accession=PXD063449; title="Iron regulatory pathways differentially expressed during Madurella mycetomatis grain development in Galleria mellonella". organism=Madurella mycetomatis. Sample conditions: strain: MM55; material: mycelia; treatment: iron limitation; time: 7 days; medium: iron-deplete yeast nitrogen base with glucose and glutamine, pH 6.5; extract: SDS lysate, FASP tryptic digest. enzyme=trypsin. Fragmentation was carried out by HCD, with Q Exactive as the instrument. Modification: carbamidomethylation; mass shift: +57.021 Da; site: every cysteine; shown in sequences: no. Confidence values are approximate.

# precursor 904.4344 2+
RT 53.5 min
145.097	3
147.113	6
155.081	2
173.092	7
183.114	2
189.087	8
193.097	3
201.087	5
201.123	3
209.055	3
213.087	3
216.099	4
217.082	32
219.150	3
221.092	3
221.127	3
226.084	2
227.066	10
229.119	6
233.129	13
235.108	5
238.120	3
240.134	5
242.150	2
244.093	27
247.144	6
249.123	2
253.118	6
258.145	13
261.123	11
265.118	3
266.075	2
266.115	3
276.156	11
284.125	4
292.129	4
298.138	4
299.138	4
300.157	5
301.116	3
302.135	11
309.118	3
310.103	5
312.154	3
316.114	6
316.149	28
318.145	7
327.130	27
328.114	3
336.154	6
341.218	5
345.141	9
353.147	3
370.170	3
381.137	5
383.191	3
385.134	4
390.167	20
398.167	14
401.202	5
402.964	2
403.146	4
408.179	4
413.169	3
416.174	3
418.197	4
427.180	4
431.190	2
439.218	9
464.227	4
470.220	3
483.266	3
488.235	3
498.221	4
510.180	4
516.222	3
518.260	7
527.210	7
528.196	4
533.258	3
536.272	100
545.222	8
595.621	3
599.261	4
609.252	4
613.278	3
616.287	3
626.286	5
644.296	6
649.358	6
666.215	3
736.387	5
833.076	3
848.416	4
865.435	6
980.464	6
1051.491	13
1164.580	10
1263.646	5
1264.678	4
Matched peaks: internal-TA-CO 145.10; y1 147.11; internal-TA-H2O 155.08; internal-TA 173.09; internal-SL-H2O 183.11; internal-ES-CO 189.09; internal-AE 201.09; internal-SL 201.12; a2 216.10; internal-ES 217.08; b2-H2O 226.08; b2-NH3 227.07; internal-EV 229.12; internal-PY-CO 233.13; b2 244.09; y2-H2O 258.15; internal-PY 261.12; y2 276.16; internal-TAE-H2O 284.13; internal-AEV 300.16; internal-TAE 302.14; internal-ADE 316.11; b3-H2O 327.13; b3-NH3 328.11; b3 345.14; internal-PYE 390.17; b4-H2O 398.17; internal-TAEV 401.20; internal-ADES 403.15; b4 416.17; y3 439.22; y4-H2O 518.26; b5-H2O 527.21; b5-NH3 528.20; y4 536.27; b5 545.22; y5 649.36; y6 736.39; y7 865.44; y8 980.46; y9 1051.49; y10 1164.58; y11 1263.65
Likeliest peptide: DQTAEVIADESLPYEK [confident, 99%]
Chemical formula: C78H122N18O31 | Theoretical neutral mass: 1806.8523 Da | Bonds covered: 14 of 15 | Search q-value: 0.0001